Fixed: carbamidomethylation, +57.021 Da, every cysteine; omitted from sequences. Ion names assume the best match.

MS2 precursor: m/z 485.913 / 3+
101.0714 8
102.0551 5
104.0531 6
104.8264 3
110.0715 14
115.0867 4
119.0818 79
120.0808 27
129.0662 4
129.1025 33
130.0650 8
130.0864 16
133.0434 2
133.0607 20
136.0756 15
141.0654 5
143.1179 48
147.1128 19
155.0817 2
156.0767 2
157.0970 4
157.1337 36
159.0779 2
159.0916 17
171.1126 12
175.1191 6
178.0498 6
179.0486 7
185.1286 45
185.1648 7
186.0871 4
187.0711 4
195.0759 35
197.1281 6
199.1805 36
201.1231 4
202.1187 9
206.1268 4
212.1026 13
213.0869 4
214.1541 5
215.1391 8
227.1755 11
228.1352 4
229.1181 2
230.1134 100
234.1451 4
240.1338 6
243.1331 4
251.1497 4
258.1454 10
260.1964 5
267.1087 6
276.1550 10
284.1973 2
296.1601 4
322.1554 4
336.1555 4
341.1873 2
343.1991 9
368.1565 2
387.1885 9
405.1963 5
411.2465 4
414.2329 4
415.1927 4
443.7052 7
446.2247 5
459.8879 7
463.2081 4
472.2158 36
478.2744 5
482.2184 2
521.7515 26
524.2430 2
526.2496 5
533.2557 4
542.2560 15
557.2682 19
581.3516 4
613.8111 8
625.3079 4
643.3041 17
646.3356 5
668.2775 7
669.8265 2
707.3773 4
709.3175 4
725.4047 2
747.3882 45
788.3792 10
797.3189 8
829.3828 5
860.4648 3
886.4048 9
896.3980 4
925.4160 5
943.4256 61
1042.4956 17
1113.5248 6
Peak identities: 101.0714 = imm Q, 102.0551 = imm E, 110.0715 = imm H, 129.1025 = y1-H2O, 130.0864 = y1-NH3, 143.1179 = int. AV-CO, 147.1128 = y1, 157.0970 = int. VG, 157.1337 = int. IA-CO, 159.0916 = imm W, 171.1126 = int. AV, 185.1286 = int. IA, 202.1187 = a2, 212.1026 = b2-H2O, 213.0869 = b2-NH3, 228.1352 = int. AVG, 230.1134 = b2, 258.1454 = y2-H2O, 267.1087 = int. HE, 276.1550 = y2, 284.1973 = int. IAV, 322.1554 = y5^2, 343.1991 = b3, 368.1565 = int. THE, 387.1885 = y3-H2O, 405.1963 = y3, 414.2329 = b4, 415.1927 = y6^2, 443.7052 = y7^2, 463.2081 = y8-H2O^2, 472.2158 = y8^2, 521.7515 = y9^2, 524.2430 = y4-H2O, 542.2560 = y4, 557.2682 = y10^2, 613.8111 = y11^2, 643.3041 = y5, 829.3828 = y6, 886.4048 = y7, 925.4160 = y8-H2O, 943.4256 = y8, 1042.4956 = y9, 1113.5248 = y10
First choice: TQIAVGGWTHEEK, probability 99%
Modifications: none | Explained intensity: 58% | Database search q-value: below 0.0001 | Order not shown by the fragments: T1-Q2

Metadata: Sampled organism(s): Nematostella vectensis. Enzyme used for proteolysis: trypsin. Tandem mass spectra were obtained on Q Exactive by means of HCD fragmentation.